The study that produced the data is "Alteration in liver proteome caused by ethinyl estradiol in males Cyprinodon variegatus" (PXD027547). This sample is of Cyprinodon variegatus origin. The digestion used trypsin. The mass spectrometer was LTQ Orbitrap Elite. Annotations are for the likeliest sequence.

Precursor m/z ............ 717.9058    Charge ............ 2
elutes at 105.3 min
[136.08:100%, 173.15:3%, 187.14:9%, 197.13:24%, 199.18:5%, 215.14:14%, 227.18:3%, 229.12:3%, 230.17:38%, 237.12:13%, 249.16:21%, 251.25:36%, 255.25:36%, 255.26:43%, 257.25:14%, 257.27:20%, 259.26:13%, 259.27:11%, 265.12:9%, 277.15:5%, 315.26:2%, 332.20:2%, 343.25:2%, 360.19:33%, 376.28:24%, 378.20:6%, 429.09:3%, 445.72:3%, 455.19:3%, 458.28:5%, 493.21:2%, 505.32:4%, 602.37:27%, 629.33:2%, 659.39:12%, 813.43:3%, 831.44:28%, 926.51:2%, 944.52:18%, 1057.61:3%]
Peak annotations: 376.28 -> y1 +K(+229.16), 505.32 -> y2 +E, 602.37 -> y3 +P, 659.39 -> y4 +G, 831.44 -> y6 +DG, 944.52 -> y7 +L, 1057.61 -> y8 +I, 215.14 -> b2 +LT, 378.20 -> b3 +Y, 813.43 -> y6-H2O, 926.51 -> y7-H2O, 197.13 -> b2-H2O, 360.19 -> b3-H2O, 187.14 -> a2, 199.18 -> int. IL-CO, 227.18 -> int. IL, 229.12 -> int. LD, 237.12 -> int. TY-CO, 249.16 -> int. YI-CO, 265.12 -> int. TY, 277.15 -> int. YI, 136.08 -> imm Y, 230.17 -> whole tag
Peptide: LTYILDGGPEK(+229.16)
Confidence in the match: 99%
Molecular formula: C63[13C]4H108N13[15N]O20
Calculated monoisotopic mass: 1433.7969 Da
Mass error: +0.1 ppm
Explained intensity: 67%
Cleavages seen: 8 of 10
Residues whose order the peaks leave open: L1-T2, D6-G7